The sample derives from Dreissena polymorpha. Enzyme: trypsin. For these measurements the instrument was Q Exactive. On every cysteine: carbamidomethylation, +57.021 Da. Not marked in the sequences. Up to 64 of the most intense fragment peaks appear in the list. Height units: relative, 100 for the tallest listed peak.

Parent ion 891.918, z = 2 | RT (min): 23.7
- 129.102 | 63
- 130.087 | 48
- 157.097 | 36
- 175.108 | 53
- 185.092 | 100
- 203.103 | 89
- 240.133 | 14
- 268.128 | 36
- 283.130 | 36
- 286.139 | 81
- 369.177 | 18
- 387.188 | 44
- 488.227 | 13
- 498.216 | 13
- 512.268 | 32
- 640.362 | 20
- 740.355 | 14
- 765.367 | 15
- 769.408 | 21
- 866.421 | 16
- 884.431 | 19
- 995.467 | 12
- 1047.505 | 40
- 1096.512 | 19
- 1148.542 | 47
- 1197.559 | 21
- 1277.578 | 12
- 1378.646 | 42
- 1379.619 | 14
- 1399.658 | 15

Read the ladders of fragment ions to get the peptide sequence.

For the precursor at m/z 891.918 in charge state 2+, the neutral mass is 1781.821 Da.

y ladder from the C-terminus, baseline water + proton = 19.018:
y2 283.130: +264.112 = perhaps T + Y (order unknown)
y4 512.268: +229.138 = perhaps K + T (order unknown)
y5 640.362: +128.094 = K
y6 769.408: +129.046 = E
y7 884.431: +115.023 = D
y8 1047.505: +163.074 = Y
y9 1148.542: +101.037 = T
y10 1277.578: +129.036 = E
Remainder from the last y ion to MH+: 505.25 = a gap that this step does not resolve

b-ion series, N-terminus onward, starting at 1.007 (a proton):
b2 203.103: +202.096 = perhaps A + M, or T + T (order unknown)
b? 1399.658: +1196.555 = a gap that this step does not resolve
Delta mass, final b ion to full peptide (MH+ minus water): 365.16 = a gap that this step does not resolve

The complement of y 1277.578 lies 303.15 from b 203.103: perhaps F + R, or M(+15.99) + R (order unknown)
The complement of y 512.268 lies 128.09 from b 1399.658: K
The complement of y 283.130 lies 101.05 from b 1399.658: T

What the steps support is {202.096}{303.15}ETYDEKKT{264.112}; they leave the rest open.

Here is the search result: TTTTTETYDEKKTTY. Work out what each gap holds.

202.096 Da is TT, whose residues add up to 202.095.
303.15 Da is TTT, whose residues add up to 303.143.
264.112 Da is TY, whose residues add up to 264.111.
Whole peptide: calculated 1781.821 Da, measured 1781.821.

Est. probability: 99%
Assignments: y2 at 283.130 | y4 at 512.268 | y5 at 640.362 | y6 at 769.408 | y7 at 884.431 | y8 at 1047.505 | y9 at 1148.542 | y10 at 1277.578 | y11 at 1378.646 | y12++ at 740.355 | b2 at 203.103 | b12 at 1399.658 | y7-H2O at 866.421 | b2-H2O at 185.092 | b3-H2O at 286.139 | b4-H2O at 387.188 | b5-H2O at 488.227 | a2 at 175.108